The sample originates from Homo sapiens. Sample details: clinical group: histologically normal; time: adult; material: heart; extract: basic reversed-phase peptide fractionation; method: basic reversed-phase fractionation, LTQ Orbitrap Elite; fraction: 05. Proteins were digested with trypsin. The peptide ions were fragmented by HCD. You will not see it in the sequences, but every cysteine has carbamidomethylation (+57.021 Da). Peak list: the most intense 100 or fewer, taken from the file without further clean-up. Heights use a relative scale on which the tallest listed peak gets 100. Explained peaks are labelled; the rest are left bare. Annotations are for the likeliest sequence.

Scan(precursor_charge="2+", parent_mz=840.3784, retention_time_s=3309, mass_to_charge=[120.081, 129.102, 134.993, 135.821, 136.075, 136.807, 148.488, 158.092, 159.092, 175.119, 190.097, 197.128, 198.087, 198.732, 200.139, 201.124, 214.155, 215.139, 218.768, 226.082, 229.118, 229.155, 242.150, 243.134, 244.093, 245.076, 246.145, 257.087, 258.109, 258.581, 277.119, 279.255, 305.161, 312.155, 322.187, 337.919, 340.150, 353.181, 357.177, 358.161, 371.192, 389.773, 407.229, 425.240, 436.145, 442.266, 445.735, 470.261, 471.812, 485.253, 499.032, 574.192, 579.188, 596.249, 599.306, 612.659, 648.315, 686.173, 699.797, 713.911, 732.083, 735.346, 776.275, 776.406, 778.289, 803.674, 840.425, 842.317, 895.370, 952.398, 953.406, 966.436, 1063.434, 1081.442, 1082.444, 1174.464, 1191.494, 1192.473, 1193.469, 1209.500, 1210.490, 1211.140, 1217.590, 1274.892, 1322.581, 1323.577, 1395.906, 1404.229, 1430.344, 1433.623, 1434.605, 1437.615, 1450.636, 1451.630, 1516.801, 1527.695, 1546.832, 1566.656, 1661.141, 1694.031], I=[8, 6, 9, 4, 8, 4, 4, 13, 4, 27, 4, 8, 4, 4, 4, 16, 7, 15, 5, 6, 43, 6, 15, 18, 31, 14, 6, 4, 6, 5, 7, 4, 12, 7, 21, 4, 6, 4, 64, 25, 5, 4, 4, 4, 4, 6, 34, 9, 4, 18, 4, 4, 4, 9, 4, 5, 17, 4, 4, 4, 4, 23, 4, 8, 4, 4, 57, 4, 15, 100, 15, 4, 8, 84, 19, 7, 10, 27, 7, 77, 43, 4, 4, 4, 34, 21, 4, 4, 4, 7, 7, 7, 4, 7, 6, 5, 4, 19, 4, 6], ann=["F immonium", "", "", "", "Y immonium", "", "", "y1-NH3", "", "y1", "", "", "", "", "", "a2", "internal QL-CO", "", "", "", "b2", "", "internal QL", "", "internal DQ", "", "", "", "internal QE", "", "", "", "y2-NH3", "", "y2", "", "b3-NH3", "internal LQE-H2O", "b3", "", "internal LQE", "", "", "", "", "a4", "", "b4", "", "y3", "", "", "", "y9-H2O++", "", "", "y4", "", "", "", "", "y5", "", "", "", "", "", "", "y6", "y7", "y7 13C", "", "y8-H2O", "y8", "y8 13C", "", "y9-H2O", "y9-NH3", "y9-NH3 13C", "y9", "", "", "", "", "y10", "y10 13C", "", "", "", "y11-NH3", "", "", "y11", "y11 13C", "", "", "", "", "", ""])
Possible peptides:
* IDQLQEGCSYYFR isolated at M+1 70%
* IDQ(+0.98)LQEGCSYYFR 15%
Either deamidation, or the instrument picked a heavier isotope.
Protein match: Titin (TTN, Q8WZ42); Location: 24021-24033; Protein's organism: Homo sapiens; Measured neutral mass: 1678.742 Da (M+1 peak)